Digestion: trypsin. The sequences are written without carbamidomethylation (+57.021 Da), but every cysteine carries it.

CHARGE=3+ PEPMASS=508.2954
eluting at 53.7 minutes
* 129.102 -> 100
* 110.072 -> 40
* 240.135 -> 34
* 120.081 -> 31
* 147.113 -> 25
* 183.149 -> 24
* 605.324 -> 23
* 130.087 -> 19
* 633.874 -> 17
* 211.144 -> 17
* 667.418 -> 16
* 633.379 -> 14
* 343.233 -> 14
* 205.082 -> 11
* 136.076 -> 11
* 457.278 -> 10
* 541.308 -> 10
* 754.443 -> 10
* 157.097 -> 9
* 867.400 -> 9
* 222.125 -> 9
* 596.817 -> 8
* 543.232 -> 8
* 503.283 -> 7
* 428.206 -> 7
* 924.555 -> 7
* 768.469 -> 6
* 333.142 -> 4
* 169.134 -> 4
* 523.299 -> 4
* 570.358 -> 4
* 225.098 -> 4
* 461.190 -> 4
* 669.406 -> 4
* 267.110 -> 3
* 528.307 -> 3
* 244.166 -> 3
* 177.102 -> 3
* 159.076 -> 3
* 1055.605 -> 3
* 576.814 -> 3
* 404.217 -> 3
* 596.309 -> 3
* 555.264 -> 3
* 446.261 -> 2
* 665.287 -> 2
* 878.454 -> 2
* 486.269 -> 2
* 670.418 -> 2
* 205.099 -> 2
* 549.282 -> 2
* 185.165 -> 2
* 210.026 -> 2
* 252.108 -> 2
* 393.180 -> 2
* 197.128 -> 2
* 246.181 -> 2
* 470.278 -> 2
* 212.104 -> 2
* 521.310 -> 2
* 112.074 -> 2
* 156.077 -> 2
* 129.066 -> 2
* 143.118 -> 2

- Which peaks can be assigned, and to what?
  147.11 -> y1+ +K; 470.28 -> y4+ +VSH; 541.31 -> y5+ +A; 669.41 -> y6+ +K; 768.47 -> y7+ +V; 924.56 -> y9+ +GV; 1055.61 -> y10+ +M; 528.31 -> y10++; 633.38 -> y12++ +PL; 129.10 -> y1-H2O+; 130.09 -> y1-NH3+; 177.10 -> y3-H2O++; 523.30 -> y5-H2O+; 240.14 -> b2-H2O+; 110.07 -> immonium H

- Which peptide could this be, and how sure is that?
  EKPLMGVVKAVSHK
ID confidence: 99%